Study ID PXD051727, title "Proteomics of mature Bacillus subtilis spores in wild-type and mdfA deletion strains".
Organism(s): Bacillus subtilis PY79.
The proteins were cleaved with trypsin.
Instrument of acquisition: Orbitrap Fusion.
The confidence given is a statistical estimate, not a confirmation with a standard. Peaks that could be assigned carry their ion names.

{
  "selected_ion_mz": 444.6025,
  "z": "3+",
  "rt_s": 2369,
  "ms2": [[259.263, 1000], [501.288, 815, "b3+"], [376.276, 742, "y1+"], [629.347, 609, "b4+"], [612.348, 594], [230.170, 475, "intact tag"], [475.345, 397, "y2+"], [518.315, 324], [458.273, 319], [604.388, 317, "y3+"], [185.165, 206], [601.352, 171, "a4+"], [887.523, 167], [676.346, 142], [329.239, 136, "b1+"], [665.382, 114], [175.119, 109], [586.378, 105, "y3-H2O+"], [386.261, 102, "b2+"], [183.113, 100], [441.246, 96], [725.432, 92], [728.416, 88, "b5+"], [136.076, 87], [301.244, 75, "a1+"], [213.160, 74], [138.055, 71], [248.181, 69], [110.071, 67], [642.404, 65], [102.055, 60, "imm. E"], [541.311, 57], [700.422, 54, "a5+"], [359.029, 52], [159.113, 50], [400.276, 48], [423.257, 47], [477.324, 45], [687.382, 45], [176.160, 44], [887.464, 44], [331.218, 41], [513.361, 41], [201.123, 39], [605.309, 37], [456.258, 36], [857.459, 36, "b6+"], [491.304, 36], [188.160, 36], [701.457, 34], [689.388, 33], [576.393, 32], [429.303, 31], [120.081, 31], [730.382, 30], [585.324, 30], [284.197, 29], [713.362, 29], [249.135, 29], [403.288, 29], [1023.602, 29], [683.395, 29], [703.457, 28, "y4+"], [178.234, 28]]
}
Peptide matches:
- (+229.16)-VGDQVEVK(+229.16), confident, 99%
Modifications: a TMT 6/10/11-plex tag on the N-terminus and a TMT 6/10/11-plex tag on K8
Chemical formula: C53[13C]8H104N12[15N]2O18
Calculated mass: 1330.7862 Da
Matched intensity: 47%
Backbone bonds with an ion: 7 of 7
Protein match: Uncharacterized protein YabR (yabR, P37560)
Protein positions: 52-59
Neutral mass: 1330.786 Da